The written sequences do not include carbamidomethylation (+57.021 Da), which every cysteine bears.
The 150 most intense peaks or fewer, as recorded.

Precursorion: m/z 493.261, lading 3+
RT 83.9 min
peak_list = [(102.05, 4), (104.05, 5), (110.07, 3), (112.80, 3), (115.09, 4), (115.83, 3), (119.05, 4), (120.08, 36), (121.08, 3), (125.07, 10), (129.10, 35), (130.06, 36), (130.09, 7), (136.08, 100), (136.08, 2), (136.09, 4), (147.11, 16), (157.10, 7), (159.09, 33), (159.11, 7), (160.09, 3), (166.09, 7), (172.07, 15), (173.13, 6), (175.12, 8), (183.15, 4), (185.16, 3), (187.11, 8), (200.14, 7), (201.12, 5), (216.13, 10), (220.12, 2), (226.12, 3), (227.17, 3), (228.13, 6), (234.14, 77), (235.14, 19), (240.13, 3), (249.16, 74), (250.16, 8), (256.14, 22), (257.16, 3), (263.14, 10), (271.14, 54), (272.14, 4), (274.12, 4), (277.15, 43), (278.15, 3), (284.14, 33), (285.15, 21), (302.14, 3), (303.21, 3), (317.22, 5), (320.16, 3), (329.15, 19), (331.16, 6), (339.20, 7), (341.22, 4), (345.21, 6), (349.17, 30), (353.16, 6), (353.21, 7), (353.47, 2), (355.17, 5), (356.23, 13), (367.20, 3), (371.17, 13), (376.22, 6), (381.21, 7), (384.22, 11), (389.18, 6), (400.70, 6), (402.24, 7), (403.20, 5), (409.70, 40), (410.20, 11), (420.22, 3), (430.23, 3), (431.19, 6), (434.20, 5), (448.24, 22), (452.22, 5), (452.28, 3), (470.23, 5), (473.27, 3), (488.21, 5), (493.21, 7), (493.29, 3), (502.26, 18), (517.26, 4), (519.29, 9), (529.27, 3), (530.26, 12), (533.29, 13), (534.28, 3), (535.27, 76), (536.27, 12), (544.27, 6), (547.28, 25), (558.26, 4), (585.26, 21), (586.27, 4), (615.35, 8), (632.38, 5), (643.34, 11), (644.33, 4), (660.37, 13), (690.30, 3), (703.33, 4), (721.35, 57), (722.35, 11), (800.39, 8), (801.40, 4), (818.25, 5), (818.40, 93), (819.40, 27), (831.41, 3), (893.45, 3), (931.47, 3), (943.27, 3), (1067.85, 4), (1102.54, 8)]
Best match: LYVGNLPWSVDSK
Confidence: 0.99
Modified residues: none; Elemental formula: C69H104N16O20; Matched intensity: 76%; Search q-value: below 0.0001; Source protein: RRM domain-containing protein (AXG93_4225s1560, A0A176WTC8); Position in protein: 111-123; Taxon: Marchantia polymorpha; Order not fixed by the main ion series: L1-Y2, G4-N5
Matched peaks:
| m/z | ion |
|---|---|
| 129.10 | y1-H2O |
| 130.09 | y1-NH3 |
| 136.08 | Imm-Y |
| 147.11 | y1 |
| 157.10 | internal VG |
| 159.09 | Imm-W |
| 159.11 | internal SV-CO |
| 160.09 | Imm-W+i |
| 166.09 | y3-H2O^2 |
| 172.07 | internal GN |
| 187.11 | internal SV |
| 200.14 | internal NL-CO |
| 216.13 | y2-H2O |
| 228.13 | internal NL |
| 234.14 | y2 |
| 235.14 | internal YV-CO |
| 249.16 | a2 |
| 250.16 | a2+i |
| 256.14 | internal PW-CO |
| 263.14 | internal YV |
| 271.14 | internal VGN |
| 272.14 | internal VGN+i |
| 274.12 | internal WS |
| 277.15 | b2 |
| 278.15 | b2+i |
| 284.14 | internal PW |
| 285.15 | internal GNL |
| 302.14 | internal SVD |
| 320.16 | internal YVG |
| 331.16 | y3-H2O |
| 349.17 | y3 |
| 353.16 | internal PWS-H2O |
| 371.17 | internal PWS |
| 376.22 | b3 |
| 384.22 | internal VGNL |
| 400.70 | y7-H2O^2 |
| 409.70 | y7^2 |
| 410.20 | y7^2+i |
| 430.23 | y4-H2O |
| 434.20 | internal YVGN |
| 448.24 | y4 |
| 470.23 | internal PWSV |
| 488.21 | internal WSVD |
| 517.26 | y5-H2O |
| 519.29 | a5 |
| 529.27 | b5-H2O |
| 530.26 | b5-NH3 |
| 535.27 | y5 |
| 536.27 | y5+i |
| 547.28 | b5 |
| 585.26 | internal PWSVD |
| 586.27 | internal PWSVD+i |
| 632.38 | a6 |
| 643.34 | b6-NH3 |
| 660.37 | b6 |
| 721.35 | y6 |
| 722.35 | y6+i |
| 800.39 | y7-H2O |
| 818.40 | y7 |
| 819.40 | y7+i |

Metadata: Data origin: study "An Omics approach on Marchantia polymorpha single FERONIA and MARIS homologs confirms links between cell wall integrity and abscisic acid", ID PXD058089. Sample organism: Marchantia polymorpha. Recorded for this sample: run type: fraction series; material: thallus with rhizoids; pooled conditions: Tak-1, Tak-2, Mpfer-1, Mpmri-1; extract: strong cation exchange fractionation; fraction: SCX fraction 8. Protease used: trypsin. Which instrument and fragmentation? Q Exactive Plus and HCD.